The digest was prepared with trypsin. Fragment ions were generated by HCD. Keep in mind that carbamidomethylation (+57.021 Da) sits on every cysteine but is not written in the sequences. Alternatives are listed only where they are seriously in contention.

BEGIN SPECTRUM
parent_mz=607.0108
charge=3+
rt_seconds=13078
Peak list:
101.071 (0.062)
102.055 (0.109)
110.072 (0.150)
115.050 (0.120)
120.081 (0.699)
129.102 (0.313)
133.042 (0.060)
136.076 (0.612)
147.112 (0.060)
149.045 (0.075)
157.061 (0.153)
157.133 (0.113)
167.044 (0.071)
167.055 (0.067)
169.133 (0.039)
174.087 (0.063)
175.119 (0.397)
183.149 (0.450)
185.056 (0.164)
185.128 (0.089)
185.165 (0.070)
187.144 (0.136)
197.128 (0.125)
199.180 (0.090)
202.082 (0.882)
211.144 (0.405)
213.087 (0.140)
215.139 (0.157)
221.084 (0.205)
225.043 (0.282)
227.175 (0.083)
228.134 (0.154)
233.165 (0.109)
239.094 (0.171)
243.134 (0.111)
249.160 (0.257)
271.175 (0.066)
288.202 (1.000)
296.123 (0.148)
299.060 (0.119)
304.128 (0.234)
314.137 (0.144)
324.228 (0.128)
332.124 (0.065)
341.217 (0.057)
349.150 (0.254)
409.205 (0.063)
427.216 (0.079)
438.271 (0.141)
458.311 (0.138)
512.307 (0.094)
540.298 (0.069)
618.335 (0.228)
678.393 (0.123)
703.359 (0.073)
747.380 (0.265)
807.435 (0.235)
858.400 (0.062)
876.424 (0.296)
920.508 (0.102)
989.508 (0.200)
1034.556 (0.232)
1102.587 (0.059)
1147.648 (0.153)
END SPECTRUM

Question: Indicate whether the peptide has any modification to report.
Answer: No reportable modification.

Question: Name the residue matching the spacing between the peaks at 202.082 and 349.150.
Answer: A gap of 147.068 fits phenylalanine (F), residue mass 147.068.

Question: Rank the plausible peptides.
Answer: SNFLPLLNIEFKDLR
Est. probability: 99%

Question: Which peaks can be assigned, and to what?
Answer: 175.119 y1+ +R, 288.202 y2+ +L, 678.393 y5+ +FKD, 807.435 y6+ +E, 1034.556 y8+ +NI, 1147.648 y9+ +L, 202.082 b2+ +SN, 349.150 b3+ +F, 271.175 y2-NH3+, 185.056 b2-NH3+, 332.124 b3-NH3+, 174.087 a2+, 324.228 int(LPL), 341.217 int(LLN), 438.271 int(PLLN), 102.055 imm E, 120.081 imm F

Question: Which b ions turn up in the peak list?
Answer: b2 and b3.